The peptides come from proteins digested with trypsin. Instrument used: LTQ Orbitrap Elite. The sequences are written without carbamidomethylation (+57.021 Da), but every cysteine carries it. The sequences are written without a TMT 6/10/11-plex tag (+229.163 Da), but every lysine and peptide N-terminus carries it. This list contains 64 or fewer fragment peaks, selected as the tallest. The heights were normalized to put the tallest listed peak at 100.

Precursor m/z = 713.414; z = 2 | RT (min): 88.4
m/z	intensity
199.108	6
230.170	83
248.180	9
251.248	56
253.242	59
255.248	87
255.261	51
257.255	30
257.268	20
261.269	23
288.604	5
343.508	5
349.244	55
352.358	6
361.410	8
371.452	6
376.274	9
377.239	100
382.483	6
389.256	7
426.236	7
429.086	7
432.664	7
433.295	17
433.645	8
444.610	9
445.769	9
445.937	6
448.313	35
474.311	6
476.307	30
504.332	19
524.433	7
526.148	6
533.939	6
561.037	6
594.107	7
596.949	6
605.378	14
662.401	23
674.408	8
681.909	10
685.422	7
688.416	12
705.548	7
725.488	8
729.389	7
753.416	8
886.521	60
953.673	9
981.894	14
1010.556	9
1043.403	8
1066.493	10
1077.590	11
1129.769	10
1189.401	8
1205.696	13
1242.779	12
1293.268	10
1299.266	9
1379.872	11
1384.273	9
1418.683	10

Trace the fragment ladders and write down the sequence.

Precursor at m/z 713.414 and 2+, hence neutral mass 1424.813 Da.

y ladder, starting at 19.018 for water plus a proton, read from the C-terminus:
y1 376.274: +357.256 = K(+229.16)
y2 433.295: +57.021 = G
y3 504.332: +71.037 = A
y4 605.378: +101.046 = T
MH+ exceeds the last y ion by 820.44, corresponding to an unassigned stretch

b series, reading in from the N-terminus, initial value a proton (1.007):
b1 377.239: +376.232 = F with the terminal +229.16
b2 476.307: +99.068 = V
b4 674.408: +198.101 = tentatively P + T, order unknown

Joining the ladders at b 674.408 and y 605.378: 147.04 = M(+15.99)

What the steps support is FV[198.101 Da]M(ox)TAGK; they leave the rest open.

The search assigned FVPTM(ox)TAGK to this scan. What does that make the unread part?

- PT: calculated 198.100, observed 198.101
Calculated mass 1424.810 Da; observed 1424.813 Da.

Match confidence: 0.99
Fragment assignments: cleaved tag 230.170, a(1) 349.244, y(1) 376.274, b(1) 377.239, y(2) 433.295, a(2) 448.313, b(2) 476.307, y(3) 504.332, y(4) 605.378, b(4) 674.408, y(5)-CH4SO 688.416, y(7)-CH4SO 886.521